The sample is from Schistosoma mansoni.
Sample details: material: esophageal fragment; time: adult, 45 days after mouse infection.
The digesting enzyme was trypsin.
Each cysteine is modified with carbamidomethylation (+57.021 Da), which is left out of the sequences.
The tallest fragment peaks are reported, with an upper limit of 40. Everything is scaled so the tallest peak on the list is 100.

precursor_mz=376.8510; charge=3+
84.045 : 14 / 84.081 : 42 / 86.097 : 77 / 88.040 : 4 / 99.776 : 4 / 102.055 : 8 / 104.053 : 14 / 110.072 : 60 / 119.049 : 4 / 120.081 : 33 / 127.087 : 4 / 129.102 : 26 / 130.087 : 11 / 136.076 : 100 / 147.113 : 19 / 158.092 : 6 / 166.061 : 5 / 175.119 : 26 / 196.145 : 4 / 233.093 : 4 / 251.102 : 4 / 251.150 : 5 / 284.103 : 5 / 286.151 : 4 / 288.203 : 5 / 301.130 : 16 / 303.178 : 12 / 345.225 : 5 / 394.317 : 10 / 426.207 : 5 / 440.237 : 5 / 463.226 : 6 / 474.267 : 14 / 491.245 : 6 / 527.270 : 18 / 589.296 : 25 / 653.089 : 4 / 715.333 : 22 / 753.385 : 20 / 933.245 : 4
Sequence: YHLGMSHQR, 0.99
Modified residues: none | Molecular formula: C48H73N17O13S | Monoisotopic mass: 1127.5294 Da | Share of listed intensity explained: 57% | Bonds covered: 6 of 8 | From protein: 2-oxoglutarate dehydrogenase complex component E1 (A0A3Q0KF78) | Residues: 332-340 | Taxon: Schistosoma mansoni | Order not fixed by the main ion series: Y1-H2, G4-M5
Peaks accounted for: 175.119 (y1), 303.178 (y2), 440.237 (y3), 527.270 (y4), 715.333 (y6), 301.130 (b2), 158.092 (y1-NH3), 286.151 (y2-NH3), 251.150 (int HL), 84.045 (imm(Q-NH3)), 86.097 (imm(L/I)), 104.053 (imm(M)), 110.072 (imm(H)), 136.076 (imm(Y))